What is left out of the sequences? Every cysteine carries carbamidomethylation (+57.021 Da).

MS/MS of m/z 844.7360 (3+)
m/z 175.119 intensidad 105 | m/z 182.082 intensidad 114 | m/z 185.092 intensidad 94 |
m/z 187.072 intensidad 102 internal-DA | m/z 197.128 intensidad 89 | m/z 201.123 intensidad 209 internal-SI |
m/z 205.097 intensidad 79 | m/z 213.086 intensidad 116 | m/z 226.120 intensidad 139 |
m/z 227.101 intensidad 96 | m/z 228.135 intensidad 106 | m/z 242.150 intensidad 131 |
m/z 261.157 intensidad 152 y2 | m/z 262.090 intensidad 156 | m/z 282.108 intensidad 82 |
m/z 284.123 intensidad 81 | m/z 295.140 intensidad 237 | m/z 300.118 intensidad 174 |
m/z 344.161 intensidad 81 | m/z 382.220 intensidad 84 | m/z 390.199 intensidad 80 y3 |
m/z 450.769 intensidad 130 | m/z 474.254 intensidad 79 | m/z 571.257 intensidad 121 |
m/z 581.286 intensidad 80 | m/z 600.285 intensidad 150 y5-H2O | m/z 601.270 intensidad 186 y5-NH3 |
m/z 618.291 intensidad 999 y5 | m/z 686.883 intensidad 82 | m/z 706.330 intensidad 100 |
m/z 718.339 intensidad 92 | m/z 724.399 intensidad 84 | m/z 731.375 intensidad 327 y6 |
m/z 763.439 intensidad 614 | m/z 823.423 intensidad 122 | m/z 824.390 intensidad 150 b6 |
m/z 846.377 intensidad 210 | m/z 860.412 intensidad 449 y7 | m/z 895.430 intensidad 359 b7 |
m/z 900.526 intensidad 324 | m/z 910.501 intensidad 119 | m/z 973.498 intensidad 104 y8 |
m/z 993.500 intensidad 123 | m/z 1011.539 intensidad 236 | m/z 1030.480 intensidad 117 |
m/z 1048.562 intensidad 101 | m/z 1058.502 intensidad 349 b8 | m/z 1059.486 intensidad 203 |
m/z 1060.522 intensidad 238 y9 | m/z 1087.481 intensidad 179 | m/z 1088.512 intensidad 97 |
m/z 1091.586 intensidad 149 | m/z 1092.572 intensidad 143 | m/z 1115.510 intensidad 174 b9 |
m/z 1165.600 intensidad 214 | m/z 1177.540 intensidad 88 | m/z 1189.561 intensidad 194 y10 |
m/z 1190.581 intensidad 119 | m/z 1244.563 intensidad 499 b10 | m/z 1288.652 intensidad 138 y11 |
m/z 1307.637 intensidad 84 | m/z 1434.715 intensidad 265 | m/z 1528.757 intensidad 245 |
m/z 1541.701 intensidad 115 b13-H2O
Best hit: IREYFDAYGEVESIELPMENK
Estimated probability: 0.99
Lower-ranked matches: none found
Mods: none
Precursor error: -1.1 ppm
Backbone bonds with an ion: 13 of 20
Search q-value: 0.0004
Taxon: Danio rerio
Observed mass: 2531.186 Da

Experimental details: organism=Danio rerio. The sample: material: regenerating mandible tissue. Proteolytic enzyme: trypsin. Tandem mass spectra were obtained on Q Exactive HF. Note that fragments of known charge are reported as if singly charged.